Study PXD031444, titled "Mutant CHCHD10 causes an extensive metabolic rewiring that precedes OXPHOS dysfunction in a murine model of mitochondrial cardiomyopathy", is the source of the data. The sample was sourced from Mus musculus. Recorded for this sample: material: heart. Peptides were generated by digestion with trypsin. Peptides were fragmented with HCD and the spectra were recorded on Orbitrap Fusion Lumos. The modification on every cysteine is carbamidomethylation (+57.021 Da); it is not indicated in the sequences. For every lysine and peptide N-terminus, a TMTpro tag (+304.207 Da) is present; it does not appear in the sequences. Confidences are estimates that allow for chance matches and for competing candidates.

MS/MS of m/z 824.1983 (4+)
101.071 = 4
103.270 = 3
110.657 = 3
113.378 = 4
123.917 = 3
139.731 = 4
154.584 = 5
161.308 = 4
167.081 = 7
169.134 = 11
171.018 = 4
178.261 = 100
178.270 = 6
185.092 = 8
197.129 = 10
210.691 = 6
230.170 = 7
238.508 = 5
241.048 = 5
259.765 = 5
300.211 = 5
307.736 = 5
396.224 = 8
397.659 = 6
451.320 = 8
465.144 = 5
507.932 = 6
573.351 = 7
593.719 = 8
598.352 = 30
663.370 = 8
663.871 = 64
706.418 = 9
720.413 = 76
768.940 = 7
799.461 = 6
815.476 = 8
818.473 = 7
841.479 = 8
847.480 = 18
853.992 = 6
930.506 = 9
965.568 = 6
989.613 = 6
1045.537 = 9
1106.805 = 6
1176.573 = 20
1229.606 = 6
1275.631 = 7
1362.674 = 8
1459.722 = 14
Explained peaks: 573.351: y4, 815.476: y6, 930.506: y7, 1045.537: y8, 1176.573: y9, 1275.631: y10, 1362.674: y11, 1459.722: y12, 598.352: b5++, 663.871: b6++, 720.413: b7++, 768.940: b8++, 818.473: b9++, 853.992: b10++, 167.081: int. PS-H2O, 169.134: int. PV-CO, 185.092: int. PS, 197.129: int. PV, 396.224: int. PVAQ, 101.071: immonium Q
Match: KQNSEMIPVAQPSVMDDIEVWLR (0.99)
Chemical formula: C133[13C]14H239N33[15N]4O43S2
Precursor mass error: +5.9 ppm
Share of listed intensity explained: 53%
Bond coverage: 14 of 22
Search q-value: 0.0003
Source protein: TOM1-like protein 2 (Tom1l2, Q5SRX1)
Position in protein: 421-443